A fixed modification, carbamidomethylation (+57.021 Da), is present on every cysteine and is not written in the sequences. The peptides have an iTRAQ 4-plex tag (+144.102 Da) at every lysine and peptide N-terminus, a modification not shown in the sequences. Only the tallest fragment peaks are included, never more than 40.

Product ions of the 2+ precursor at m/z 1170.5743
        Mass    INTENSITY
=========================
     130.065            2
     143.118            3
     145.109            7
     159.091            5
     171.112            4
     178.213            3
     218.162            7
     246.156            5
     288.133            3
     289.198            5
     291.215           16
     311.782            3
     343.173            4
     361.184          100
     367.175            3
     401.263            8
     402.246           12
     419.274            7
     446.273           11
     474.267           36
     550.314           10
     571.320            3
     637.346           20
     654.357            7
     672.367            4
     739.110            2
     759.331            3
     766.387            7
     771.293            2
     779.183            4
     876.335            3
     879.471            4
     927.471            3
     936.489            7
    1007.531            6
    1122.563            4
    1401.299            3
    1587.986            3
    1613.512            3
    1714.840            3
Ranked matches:
1) TDLPTWSAAMDAGLESMQK (secure)
Modifications: only the fixed ones; Matched intensity: 88%; Protein match: Triokinase/FMN cyclase (Tkfc, Q8VC30); Location: 466-484; Observed mass: 2339.134 Da; Order not shown by the fragments: W6-M10
Fragment assignments: 361.184 -> b2+, 474.267 -> b3+, 637.346 -> y4+, 291.215 -> y1+, 402.246 -> y2-NH3+, 446.273 -> a3+, 550.314 -> y3+, 401.263 -> y2-H2O+, 419.274 -> y2+, 936.489 -> y7+, 766.387 -> y5+, 218.162 -> a1+, 654.357 -> b5-H2O+, 145.109 -> whole tag, 1007.531 -> y8+, 246.156 -> b1+, 159.091 -> W immonium, 672.367 -> b5+, 1122.563 -> y9+, 879.471 -> y6+, 171.112 -> int(GL), 343.173 -> b2-H2O+, 143.118 -> int(GL-CO), 927.471 -> b7-H2O+, 288.133 -> int(TW), 571.320 -> b4+

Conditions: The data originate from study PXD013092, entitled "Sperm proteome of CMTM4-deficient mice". The sample was prepared from Mus musculus. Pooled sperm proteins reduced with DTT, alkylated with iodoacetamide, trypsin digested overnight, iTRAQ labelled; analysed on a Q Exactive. Conditions of this sample: material: sperm; itraq mix: Cmtm4 knockout and wild type. The peptides come from proteins digested with trypsin. The instrument was Q Exactive.